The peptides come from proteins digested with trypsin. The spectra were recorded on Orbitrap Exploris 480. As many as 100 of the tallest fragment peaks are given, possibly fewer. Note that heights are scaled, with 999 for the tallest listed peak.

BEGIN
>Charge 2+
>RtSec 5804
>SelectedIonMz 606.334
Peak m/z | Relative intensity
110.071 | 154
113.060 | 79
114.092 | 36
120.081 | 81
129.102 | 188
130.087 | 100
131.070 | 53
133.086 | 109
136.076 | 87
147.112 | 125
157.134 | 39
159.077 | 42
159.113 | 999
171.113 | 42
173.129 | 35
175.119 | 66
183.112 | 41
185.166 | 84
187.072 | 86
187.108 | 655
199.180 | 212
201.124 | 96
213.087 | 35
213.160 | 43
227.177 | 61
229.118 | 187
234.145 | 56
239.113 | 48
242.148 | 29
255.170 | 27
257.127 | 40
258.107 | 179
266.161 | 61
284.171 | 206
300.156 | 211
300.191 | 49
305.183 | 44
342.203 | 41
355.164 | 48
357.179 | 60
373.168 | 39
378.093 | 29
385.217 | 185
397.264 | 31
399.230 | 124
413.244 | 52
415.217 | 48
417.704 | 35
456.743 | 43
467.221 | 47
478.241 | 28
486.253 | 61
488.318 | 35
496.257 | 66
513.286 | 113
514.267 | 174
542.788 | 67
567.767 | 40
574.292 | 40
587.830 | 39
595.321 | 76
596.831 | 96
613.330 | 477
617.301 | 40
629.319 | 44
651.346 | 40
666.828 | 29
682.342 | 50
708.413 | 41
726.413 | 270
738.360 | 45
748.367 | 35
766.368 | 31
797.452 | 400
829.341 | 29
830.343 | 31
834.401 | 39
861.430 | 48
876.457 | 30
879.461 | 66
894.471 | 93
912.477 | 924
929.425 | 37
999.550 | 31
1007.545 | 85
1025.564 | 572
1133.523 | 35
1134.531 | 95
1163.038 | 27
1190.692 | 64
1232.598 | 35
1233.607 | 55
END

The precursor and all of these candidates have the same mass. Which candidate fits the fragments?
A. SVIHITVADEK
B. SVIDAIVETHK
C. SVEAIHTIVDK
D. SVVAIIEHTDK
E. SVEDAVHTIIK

B. The b and y ion matches total 7 for A, 16 for B, 5 for C, 4 for D and 4 for E.

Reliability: 0.99
Annotation:
- imm H, 110.071
- y1-18, 129.102
- y1-17, 130.087
- y1, 147.112
- internal DA-28, 159.077
- a2, 159.113
- internal VI-28, 185.166
- internal DA, 187.072
- b2, 187.108
- internal ID-28, 201.124
- internal VI, 213.160
- internal ID, 229.118
- internal TH, 239.113
- y2-18, 266.161
- y2, 284.171
- internal IDA, 300.156
- b3, 300.191
- internal IVE, 342.203
- y3, 385.217
- y7^2, 399.230
- b4, 415.217
- y8^2, 456.743
- internal VETH, 467.221
- b5, 486.253
- y4-18, 496.257
- y9^2, 513.286
- y4, 514.267
- y5-18, 595.321
- y5, 613.330
- y6-18, 708.413
- y6, 726.413
- y7, 797.452
- y8-18, 894.471
- y8, 912.477
- y9-18, 1007.545
- y9, 1025.564